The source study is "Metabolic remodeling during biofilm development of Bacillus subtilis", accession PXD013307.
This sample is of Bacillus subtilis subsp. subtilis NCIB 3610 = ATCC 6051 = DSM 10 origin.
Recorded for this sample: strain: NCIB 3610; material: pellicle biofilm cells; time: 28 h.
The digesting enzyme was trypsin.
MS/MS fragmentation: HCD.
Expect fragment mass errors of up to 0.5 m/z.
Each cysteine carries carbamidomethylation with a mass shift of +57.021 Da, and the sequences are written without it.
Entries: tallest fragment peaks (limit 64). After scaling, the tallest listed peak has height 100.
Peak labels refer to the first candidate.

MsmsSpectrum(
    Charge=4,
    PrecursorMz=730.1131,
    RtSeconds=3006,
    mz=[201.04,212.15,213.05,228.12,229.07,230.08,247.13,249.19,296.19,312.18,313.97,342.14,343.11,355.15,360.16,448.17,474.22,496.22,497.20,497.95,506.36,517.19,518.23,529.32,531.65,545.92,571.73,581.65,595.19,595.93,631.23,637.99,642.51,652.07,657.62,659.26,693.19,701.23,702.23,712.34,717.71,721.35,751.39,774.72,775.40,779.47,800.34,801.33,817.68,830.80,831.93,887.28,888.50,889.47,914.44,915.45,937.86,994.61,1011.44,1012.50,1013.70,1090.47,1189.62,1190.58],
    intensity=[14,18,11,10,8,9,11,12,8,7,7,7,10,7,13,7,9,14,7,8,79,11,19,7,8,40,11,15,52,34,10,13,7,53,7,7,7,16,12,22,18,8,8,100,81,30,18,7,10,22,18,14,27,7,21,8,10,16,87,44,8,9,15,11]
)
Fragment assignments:
- 201.04: b2 +IS
- 937.86: b17(2+)
- 343.11: y2-H2O
- 312.18: b3-NH3
- 701.23: b6-NH3
Call: ISKEEMTEILEEATTAPSSVNAQPWR
Reliability: 45%
Also possible: another sequence or form, probability 55%
Neutral mass: 2916.423 Da